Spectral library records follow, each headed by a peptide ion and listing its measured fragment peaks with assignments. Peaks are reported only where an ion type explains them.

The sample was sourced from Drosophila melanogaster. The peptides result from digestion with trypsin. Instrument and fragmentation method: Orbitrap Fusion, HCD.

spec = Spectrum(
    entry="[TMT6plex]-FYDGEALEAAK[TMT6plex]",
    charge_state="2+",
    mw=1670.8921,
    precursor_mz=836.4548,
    ms2=[(230.170,1000,"cleaved tag"),(349.244,221,"a1"),(376.276,370,"y1"),(377.239,336,"b1"),(447.313,245,"y2"),(512.307,70,"a2"),(518.350,314,"y3"),(540.302,143,"b2"),(629.383,36,"y4-H2O"),(647.393,192,"y4"),(655.329,637,"b3"),(712.351,87,"b4"),(760.477,143,"y5"),(813.399,139,"a5"),(827.449,58,"prec-H2O^2+"),(831.515,175,"y6"),(841.394,352,"b5"),(884.436,55,"a6"),(912.431,333,"b6"),(960.558,31,"y7"),(997.520,38,"a7"),(1017.578,311,"y8"),(1025.515,195,"b7"),(1126.562,38,"a8"),(1132.605,90,"y9"),(1154.557,257,"b8"),(1225.595,133,"b9"),(1295.669,107,"y10"),(1296.637,46,"b10")]
)
Confidence in the match: 99%